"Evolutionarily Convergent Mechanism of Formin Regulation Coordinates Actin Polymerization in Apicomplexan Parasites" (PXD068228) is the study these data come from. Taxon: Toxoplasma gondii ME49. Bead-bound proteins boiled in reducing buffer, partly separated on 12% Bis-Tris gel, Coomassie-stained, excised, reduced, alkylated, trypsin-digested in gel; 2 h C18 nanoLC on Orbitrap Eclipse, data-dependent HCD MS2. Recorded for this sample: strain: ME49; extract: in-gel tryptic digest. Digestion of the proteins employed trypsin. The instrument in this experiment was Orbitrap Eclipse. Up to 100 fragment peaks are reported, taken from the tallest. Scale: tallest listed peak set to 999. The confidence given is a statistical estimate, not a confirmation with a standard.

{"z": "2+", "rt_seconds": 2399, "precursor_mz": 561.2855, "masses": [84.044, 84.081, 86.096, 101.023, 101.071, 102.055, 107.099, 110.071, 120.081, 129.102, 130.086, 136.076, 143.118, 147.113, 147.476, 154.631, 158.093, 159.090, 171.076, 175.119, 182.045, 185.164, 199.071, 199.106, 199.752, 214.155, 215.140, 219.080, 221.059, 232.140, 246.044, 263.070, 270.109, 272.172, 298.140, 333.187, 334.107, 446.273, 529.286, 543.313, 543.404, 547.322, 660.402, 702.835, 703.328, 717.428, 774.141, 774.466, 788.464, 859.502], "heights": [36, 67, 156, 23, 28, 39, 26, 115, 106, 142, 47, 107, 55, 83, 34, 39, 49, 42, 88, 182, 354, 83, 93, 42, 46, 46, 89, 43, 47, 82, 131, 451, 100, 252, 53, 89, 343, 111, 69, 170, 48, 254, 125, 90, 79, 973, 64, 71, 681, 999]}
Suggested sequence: DM(+15.99)AAGLTITGR
Confidence: 0.99
Other contenders: none found
Modifications: oxidation on M2
Elemental formula: C45H80N14O17S
Calculated mass: 1120.5547 Da
Cleavages seen: 9 of 10
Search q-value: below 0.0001
Taxon: Toxoplasma gondii
Neutral mass: 1120.556 Da
Ion assignments: 175.119 (y1), 232.140 (y2), 333.187 (y3), 446.273 (y4), 547.322 (y5), 660.402 (y6), 717.428 (y7), 788.464 (y8), 859.502 (y9), 263.070 (b2), 334.107 (b3), 158.093 (y1-NH3), 199.071 (b2-CH4SO), 270.109 (b3-CH4SO), 529.286 (p-CH4SO 2+), 215.140 (internal-LT), 219.080 (internal-M(+15.99)A), 86.096 (imm L/I)